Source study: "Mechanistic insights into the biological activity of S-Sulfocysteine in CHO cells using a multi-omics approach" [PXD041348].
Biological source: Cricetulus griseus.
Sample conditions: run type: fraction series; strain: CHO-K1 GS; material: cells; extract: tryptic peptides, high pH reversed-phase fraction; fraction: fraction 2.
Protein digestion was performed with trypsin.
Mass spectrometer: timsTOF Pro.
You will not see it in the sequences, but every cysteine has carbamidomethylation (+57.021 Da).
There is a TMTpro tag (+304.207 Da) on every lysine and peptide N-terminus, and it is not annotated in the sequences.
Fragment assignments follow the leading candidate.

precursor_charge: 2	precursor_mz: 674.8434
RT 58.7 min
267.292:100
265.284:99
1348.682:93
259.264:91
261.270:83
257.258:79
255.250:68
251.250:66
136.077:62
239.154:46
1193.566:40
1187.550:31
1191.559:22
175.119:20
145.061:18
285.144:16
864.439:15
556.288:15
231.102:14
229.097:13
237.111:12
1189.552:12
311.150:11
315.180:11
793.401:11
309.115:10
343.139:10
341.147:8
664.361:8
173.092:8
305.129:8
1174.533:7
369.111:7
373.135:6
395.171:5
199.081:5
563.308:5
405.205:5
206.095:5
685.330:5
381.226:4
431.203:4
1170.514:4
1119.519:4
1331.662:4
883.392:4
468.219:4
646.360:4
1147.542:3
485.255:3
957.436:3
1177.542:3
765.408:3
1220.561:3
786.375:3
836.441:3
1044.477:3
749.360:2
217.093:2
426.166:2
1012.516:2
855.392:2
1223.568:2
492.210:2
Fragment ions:
  175.119 y1 +R
  485.255 y3 +FY
  556.288 y4 +A
  685.330 y5 +E
  786.375 y6 +T
  957.436 y8 +GN
  563.308 b3 +SGN
  664.361 b4 +T
  793.401 b5 +E
  864.439 b6 +A
  468.219 y3-NH3
  883.392 y7-NH3
  765.408 a5
  836.441 a6
  1348.682 parent
  136.077 imm. Y
Candidates, best first:
1. SGNTEAFYR (90%)
PTMs: only the fixed ones | Mass error: -1.6 ppm | Explained intensity: 21% | Bond coverage: 6 of 8